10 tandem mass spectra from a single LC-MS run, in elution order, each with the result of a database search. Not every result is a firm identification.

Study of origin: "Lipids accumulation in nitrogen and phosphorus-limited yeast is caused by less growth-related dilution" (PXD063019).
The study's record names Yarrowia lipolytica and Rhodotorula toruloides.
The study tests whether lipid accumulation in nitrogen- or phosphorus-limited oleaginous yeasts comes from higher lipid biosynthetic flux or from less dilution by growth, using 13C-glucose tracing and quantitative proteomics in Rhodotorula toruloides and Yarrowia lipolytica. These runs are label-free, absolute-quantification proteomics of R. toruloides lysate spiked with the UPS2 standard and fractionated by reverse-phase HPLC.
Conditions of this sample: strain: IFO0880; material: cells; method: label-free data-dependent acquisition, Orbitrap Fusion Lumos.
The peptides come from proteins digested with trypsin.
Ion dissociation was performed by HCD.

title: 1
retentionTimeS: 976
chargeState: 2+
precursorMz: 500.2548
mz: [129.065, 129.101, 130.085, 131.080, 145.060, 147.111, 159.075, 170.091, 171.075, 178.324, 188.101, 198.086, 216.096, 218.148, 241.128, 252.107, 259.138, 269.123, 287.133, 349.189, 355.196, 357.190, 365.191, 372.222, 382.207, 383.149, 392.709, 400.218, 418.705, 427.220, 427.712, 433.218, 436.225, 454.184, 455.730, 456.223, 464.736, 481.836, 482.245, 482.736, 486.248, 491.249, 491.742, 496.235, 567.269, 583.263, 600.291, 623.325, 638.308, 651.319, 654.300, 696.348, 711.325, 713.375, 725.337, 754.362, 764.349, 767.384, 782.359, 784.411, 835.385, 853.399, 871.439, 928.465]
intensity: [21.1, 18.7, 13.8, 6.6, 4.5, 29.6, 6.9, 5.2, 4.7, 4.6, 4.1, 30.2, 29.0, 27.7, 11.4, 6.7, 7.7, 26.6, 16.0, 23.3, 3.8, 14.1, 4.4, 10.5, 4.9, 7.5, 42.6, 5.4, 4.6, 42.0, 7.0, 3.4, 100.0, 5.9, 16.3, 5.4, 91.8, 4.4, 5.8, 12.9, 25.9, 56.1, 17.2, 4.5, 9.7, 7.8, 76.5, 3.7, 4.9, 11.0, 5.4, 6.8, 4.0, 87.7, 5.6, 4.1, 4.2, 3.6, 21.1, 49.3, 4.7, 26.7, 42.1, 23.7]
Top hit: AGSALNHMAK
Confidence: confident, 99%
Matched intensity: 92%
Neutral mass: 998.495 Da
Order not shown by the fragments: none
Annotation: 147.11 y1, 218.15 y2, 349.19 y3, 486.25 y4, 600.29 y5, 713.38 y6, 357.19 y6++, 784.41 y7, 392.71 y7++, 871.44 y8, 436.23 y8++, 928.47 y9, 464.74 y9++, 129.07 b2, 216.10 b3, 287.13 b4, 400.22 b5, 651.32 b7, 782.36 b8, 853.40 b9, 129.10 y1-H2O, 130.09 y1-NH3, 583.26 y5-NH3, 696.35 y6-NH3, 767.38 y7-NH3, 427.22 y8-H2O++, 427.71 y8-NH3++, 455.73 y9-H2O++, 456.22 y9-NH3++, 198.09 b3-H2O, 269.12 b4-H2O, 382.21 b5-H2O, 764.35 b8-H2O, 835.39 b9-H2O, 188.10 a3, 259.14 a4, 372.22 a5, 623.33 a7, 754.36 a8, 491.25 parent-H2O++, 491.74 parent-NH3++, 131.08 internal SA-CO, 145.06 internal GS, 159.08 internal SA, 252.11 internal NH, 365.19 internal LNH, 383.15 internal NHM, 454.18 internal NHMA, 496.24 internal LNHM

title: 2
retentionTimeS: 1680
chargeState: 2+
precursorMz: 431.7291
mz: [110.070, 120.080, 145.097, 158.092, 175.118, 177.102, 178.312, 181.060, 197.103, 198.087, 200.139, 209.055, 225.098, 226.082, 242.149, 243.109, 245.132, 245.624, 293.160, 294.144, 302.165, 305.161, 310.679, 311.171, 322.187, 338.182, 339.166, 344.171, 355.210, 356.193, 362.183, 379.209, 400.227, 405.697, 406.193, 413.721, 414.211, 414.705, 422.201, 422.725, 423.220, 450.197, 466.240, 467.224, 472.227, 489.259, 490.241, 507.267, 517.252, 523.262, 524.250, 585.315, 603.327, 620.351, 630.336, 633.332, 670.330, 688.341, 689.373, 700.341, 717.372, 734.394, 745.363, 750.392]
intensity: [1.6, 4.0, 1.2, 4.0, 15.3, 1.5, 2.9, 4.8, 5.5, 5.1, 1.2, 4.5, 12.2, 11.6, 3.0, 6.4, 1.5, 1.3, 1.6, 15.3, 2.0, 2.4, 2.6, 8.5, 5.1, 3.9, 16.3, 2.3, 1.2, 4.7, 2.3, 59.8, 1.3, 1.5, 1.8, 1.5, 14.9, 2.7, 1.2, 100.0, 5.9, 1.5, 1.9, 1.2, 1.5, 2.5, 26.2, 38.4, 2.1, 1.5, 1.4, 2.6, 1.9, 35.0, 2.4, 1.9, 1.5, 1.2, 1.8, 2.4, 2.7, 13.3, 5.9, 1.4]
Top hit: QNLQGFR
Confidence: confident, 99%
Matched intensity: 79%
Neutral mass: 861.444 Da
Order not shown by the fragments: none
Annotation: 175.12 y1, 322.19 y2, 379.21 y3, 507.27 y4, 620.35 y5, 310.68 y5++, 734.39 y6, 243.11 b2, 356.19 b3, 688.34 b6, 158.09 y1-NH3, 305.16 y2-NH3, 362.18 y3-NH3, 489.26 y4-H2O, 490.24 y4-NH3, 245.62 y4-NH3++, 603.33 y5-NH3, 302.17 y5-NH3++, 717.37 y6-NH3, 225.10 b2-H2O, 226.08 b2-NH3, 338.18 b3-H2O, 339.17 b3-NH3, 466.24 b4-H2O, 467.22 b4-NH3, 523.26 b5-H2O, 524.25 b5-NH3, 670.33 b6-H2O, 422.73 parent-H2O++, 423.22 parent-NH3++, 242.15 internal LQ, 120.08 immonium F

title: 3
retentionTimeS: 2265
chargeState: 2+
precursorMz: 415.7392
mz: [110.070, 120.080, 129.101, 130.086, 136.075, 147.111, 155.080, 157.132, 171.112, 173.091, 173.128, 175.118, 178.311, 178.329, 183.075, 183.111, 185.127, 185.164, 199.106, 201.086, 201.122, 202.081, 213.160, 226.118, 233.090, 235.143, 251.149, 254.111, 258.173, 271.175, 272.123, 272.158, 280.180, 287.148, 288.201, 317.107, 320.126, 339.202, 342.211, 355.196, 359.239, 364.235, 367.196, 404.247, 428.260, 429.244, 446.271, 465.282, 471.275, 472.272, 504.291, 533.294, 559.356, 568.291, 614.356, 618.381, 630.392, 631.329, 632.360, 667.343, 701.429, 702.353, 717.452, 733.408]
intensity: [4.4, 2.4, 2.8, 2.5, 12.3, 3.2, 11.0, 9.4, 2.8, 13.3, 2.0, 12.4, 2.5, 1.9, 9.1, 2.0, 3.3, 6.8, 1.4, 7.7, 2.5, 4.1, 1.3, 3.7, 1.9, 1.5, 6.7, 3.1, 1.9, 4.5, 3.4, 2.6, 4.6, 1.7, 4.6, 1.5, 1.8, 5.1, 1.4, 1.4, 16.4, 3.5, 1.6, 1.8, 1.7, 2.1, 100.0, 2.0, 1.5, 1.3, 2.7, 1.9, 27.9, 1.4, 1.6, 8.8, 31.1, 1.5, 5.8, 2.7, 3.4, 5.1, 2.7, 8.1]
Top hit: EAALSALR
Confidence: confident, 99%
Matched intensity: 66%
Neutral mass: 829.464 Da
Order not shown by the fragments: none
Annotation: 175.12 y1, 288.20 y2, 359.24 y3, 446.27 y4, 559.36 y5, 280.18 y5++, 630.39 y6, 701.43 y7, 201.09 b2, 272.12 b3, 271.18 y2-NH3, 342.21 y3-NH3, 428.26 y4-H2O, 429.24 y4-NH3, 183.08 b2-H2O, 254.11 b3-H2O, 367.20 b4-H2O, 173.09 a2, 157.13 internal AL-CO, 173.13 internal LS-CO, 183.11 internal LS-H2O, 185.13 internal AL, 201.12 internal LS, 272.16 internal ALS

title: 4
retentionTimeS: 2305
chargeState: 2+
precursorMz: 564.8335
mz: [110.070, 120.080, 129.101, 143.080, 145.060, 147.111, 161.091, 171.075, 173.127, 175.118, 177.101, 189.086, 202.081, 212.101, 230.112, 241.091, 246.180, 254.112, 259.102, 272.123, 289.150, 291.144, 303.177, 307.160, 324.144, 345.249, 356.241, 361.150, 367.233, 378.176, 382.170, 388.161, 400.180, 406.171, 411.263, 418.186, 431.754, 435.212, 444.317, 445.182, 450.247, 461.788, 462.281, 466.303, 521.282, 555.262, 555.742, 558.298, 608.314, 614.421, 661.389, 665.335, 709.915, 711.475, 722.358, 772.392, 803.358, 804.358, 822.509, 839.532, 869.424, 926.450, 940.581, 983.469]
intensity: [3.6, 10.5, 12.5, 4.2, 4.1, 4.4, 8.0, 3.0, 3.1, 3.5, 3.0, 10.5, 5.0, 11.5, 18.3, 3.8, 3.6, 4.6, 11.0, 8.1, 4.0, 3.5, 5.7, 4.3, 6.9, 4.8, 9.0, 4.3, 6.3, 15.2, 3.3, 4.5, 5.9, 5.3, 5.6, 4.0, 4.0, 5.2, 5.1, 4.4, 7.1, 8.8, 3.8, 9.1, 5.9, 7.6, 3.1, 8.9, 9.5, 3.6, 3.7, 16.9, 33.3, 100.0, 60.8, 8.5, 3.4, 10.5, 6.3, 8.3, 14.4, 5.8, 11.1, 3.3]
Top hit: TSTQPAVVVVK
Confidence: confident, 99%
Matched intensity: 39%
Neutral mass: 1127.652 Da
Order not shown by the fragments: T1-S2, A6-V7
Annotation: 147.11 y1, 246.18 y2, 345.25 y3, 444.32 y4, 614.42 y6, 711.48 y7, 356.24 y7++, 839.53 y8, 940.58 y9, 189.09 b2, 129.10 y1-H2O, 822.51 y8-NH3, 461.79 y9-H2O++, 462.28 y9-NH3++, 171.08 b2-H2O, 272.12 b3-H2O, 400.18 b4-H2O, 161.09 a2, 367.23 internal PAVV, 466.30 internal PAVVV

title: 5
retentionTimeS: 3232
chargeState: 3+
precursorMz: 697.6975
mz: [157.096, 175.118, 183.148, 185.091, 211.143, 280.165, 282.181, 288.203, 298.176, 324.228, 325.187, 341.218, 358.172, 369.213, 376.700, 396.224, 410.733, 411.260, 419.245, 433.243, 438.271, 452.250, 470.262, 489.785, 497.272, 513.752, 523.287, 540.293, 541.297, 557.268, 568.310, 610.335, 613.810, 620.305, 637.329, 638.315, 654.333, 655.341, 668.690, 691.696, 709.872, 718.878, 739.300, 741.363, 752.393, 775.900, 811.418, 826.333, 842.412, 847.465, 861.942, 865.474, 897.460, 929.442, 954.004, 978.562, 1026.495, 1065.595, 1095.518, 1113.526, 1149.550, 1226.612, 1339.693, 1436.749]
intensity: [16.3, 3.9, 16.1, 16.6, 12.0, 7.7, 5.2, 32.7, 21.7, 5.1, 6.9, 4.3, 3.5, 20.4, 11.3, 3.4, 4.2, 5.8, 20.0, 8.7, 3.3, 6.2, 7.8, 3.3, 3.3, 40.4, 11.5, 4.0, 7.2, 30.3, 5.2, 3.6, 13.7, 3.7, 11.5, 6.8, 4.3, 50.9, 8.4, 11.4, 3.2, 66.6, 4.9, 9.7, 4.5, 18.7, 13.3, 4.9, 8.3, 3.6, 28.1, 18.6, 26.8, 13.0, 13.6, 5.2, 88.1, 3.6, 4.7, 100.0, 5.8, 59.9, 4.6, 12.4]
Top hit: SPLATANPIISPSTSNHDLR
Confidence: likely, 75%
Lower-ranked matches: PSLATANPIISPSTSNHDLR (unlikely, 20%)
Two adjacent residues could be the other way round.
Neutral mass: 2090.071 Da
Annotation (top candidate): 175.12 y1, 288.20 y2, 540.29 y4, 654.33 y5, 741.36 y6, 842.41 y7, 929.44 y8, 1026.50 y9, 513.75 y9++, 1113.53 y10, 557.27 y10++, 1226.61 y11, 613.81 y11++, 1339.69 y12, 1436.75 y13, 718.88 y13++, 775.90 y14++, 811.42 y15++, 861.94 y16++, 897.46 y17++, 954.00 y18++, 668.69 y19+++, 185.09 b2, 298.18 b3, 369.21 b4, 470.26 b5, 541.30 b6, 655.34 b7, 752.39 b8, 865.47 b9, 978.56 b10, 1065.60 b11, 1095.52 y10-H2O, 709.87 y13-H2O++, 280.17 b3-H2O, 452.25 b5-H2O, 523.29 b6-H2O, 637.33 b7-H2O, 638.32 b7-NH3, 847.47 b9-H2O, 157.10 a2, 341.22 a4, 691.70 parent-H2O+++, 183.15 internal PL-CO, 211.14 internal PL, 282.18 internal PLA, 324.23 internal PII, 325.19 internal NPI, 358.17 internal ATAN, 396.22 internal ANPI, 411.26 internal PIIS, 438.27 internal NPII, 568.31 internal PLATAN

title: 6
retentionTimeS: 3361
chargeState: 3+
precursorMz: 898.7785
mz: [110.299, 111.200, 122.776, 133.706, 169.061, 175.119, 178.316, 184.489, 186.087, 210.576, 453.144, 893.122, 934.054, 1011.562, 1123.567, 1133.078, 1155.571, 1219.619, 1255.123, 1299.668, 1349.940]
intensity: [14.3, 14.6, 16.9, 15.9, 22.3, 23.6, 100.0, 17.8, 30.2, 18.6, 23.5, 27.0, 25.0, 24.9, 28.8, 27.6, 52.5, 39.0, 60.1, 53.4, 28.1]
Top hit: GQAGASM(+15.99)QDLVAHLSSGGPTQSVPQVR
Confidence: possible, 60%
Neutral mass: 2693.314 Da
Annotation: 175.12 y1, 1011.56 y9, 1299.67 y13, 1155.57 y22++, 1219.62 y24++, 1255.12 y25++, 186.09 b2, 169.06 b2-NH3, 893.12 parent-NH3+++

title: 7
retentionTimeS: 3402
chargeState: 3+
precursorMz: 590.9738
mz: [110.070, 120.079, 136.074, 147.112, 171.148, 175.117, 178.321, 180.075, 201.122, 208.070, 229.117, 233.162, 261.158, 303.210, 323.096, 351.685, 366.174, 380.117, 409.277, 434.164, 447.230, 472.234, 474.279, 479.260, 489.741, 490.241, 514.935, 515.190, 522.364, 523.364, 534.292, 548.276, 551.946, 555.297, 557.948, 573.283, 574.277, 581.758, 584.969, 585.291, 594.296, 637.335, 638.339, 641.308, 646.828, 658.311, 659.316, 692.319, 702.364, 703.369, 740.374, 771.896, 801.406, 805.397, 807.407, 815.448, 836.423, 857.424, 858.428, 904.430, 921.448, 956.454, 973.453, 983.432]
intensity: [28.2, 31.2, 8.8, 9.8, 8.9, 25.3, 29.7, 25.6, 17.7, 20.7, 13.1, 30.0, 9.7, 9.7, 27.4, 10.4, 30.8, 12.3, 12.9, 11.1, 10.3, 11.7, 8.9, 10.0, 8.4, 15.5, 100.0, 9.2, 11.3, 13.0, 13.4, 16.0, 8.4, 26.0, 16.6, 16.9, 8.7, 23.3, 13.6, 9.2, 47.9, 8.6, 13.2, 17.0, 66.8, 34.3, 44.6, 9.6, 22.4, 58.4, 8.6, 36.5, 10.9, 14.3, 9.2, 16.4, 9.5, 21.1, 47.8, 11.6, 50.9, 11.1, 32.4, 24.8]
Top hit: VEHLFMAQLFHDRK
Confidence: confident, 99%
Matched intensity: 41%
Neutral mass: 1769.900 Da
Order not shown by the fragments: F5-Q8, H11-D12
Annotation: 147.11 y1, 303.21 y2, 555.30 y4, 702.36 y5, 351.69 y5++, 815.45 y6, 646.83 y10++, 703.37 y11++, 771.90 y12++, 514.94 y12+++, 836.42 y13++, 557.95 y13+++, 229.12 b2, 366.17 b3, 479.26 b4, 956.45 b8, 201.12 a2, 584.97 parent-H2O+++, 585.29 parent-NH3+++, 110.07 immonium H, 120.08 immonium F

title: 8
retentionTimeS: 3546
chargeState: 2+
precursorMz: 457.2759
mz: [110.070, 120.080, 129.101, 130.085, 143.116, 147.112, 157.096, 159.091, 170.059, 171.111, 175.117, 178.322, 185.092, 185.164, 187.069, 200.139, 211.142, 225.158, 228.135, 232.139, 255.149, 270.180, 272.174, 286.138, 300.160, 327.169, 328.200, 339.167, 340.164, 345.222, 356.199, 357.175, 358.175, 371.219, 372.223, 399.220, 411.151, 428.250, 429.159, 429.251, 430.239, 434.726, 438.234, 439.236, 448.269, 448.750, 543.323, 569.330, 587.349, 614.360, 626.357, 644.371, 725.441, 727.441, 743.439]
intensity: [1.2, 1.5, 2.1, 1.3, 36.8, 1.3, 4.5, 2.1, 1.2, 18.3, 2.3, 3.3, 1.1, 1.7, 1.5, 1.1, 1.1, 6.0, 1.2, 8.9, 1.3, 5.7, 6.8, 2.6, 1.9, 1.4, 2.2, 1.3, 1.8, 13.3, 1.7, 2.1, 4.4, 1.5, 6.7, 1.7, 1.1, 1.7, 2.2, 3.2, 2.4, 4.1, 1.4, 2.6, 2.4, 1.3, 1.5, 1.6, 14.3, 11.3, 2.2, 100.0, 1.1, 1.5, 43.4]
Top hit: GLVGEIIGR
Confidence: confident, 99%
Matched intensity: 77%
Neutral mass: 912.537 Da
Order not shown by the fragments: G1-L2, E5-I6
Annotation: 175.12 y1, 232.14 y2, 345.22 y3, 587.35 y5, 644.37 y6, 743.44 y7, 372.22 y7++, 171.11 b2, 270.18 b3, 569.33 b6, 328.20 y3-NH3, 626.36 y6-H2O, 438.23 b5-H2O, 143.12 a2, 448.27 parent-H2O++, 129.10 internal VG-CO, 157.10 internal VG, 187.07 internal GE, 286.14 internal VGE, 399.22 internal LVGE

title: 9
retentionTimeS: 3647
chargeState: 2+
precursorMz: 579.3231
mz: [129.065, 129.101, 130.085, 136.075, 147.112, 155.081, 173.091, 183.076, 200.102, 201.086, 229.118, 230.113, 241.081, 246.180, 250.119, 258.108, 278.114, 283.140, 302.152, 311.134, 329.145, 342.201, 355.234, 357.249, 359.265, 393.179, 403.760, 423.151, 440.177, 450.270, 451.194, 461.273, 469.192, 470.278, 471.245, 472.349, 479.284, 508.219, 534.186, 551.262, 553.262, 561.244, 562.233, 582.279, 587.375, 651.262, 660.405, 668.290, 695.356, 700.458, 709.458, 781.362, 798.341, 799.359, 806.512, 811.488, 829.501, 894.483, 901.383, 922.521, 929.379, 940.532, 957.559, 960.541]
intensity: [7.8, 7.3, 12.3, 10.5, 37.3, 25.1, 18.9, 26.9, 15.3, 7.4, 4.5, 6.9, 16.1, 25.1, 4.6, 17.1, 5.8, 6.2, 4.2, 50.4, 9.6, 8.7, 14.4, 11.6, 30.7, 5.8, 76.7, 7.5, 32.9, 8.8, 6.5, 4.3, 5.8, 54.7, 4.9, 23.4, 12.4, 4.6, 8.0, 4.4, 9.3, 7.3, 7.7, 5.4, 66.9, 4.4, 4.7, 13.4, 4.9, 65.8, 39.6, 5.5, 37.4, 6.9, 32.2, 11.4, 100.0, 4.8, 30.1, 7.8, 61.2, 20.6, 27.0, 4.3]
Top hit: EAQELDILVK
Confidence: confident, 99%
Matched intensity: 59%
Neutral mass: 1156.632 Da
Order not shown by the fragments: E1-A2
Annotation: 147.11 y1, 246.18 y2, 359.27 y3, 472.35 y4, 587.38 y5, 700.46 y6, 829.50 y7, 957.56 y8, 479.28 y8++, 201.09 b2, 329.15 b3, 129.10 y1-H2O, 130.09 y1-NH3, 811.49 y7-H2O, 940.53 y8-NH3, 470.28 y8-H2O++, 183.08 b2-H2O, 311.13 b3-H2O, 440.18 b4-H2O, 553.26 b5-H2O, 668.29 b6-H2O, 173.09 a2, 200.10 internal AQ, 229.12 internal LD, 230.11 internal QE-CO, 258.11 internal QE, 342.20 internal LDI, 471.25 internal ELDI
Likely also present: YREEYGMPPALAPLK (3+), giving 357.25 y3, 709.46 y7, 798.34 b6, 806.51 y8, 929.38 b7

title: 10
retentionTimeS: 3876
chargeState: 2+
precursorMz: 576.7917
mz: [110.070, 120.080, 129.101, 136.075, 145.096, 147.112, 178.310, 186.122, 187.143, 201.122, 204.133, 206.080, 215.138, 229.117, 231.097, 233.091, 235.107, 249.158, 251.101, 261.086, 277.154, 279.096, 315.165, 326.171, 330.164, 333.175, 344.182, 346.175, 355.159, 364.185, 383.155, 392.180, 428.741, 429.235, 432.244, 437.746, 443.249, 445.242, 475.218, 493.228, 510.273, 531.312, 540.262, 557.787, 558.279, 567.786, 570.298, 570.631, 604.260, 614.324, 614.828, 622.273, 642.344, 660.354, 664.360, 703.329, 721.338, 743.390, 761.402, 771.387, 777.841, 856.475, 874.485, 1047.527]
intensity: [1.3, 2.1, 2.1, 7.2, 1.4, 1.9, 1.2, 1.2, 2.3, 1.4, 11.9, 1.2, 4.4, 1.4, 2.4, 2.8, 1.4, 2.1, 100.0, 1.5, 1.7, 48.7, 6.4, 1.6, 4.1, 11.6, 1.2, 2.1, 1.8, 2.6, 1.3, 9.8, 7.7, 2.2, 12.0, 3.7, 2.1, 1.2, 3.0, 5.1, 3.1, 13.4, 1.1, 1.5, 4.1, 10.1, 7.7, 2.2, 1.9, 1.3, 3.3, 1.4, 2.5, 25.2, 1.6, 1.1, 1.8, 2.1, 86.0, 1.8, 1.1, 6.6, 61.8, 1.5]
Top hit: DYLTEVVEGK
Confidence: confident, 99%
Matched intensity: 91%
Neutral mass: 1151.569 Da
Order not shown by the fragments: D1-Y2
Annotation: 147.11 y1, 204.13 y2, 333.18 y3, 432.24 y4, 531.31 y5, 660.35 y6, 761.40 y7, 874.49 y8, 437.75 y8++, 279.10 b2, 392.18 b3, 493.23 b4, 622.27 b5, 721.34 b6, 129.10 y1-H2O, 186.12 y2-H2O, 315.17 y3-H2O, 642.34 y6-H2O, 743.39 y7-H2O, 856.48 y8-H2O, 428.74 y8-H2O++, 429.24 y8-NH3++, 510.27 y9-H2O++, 261.09 b2-H2O, 475.22 b4-H2O, 604.26 b5-H2O, 703.33 b6-H2O, 251.10 a2, 364.19 a3, 567.79 parent-H2O++, 187.14 internal LT-CO, 201.12 internal EV-CO, 215.14 internal LT, 229.12 internal EV, 231.10 internal TE, 249.16 internal YL-CO, 277.15 internal YL, 326.17 internal LTE-H2O, 330.16 internal TEV, 344.18 internal LTE, 443.25 internal LTEV, 136.08 immonium Y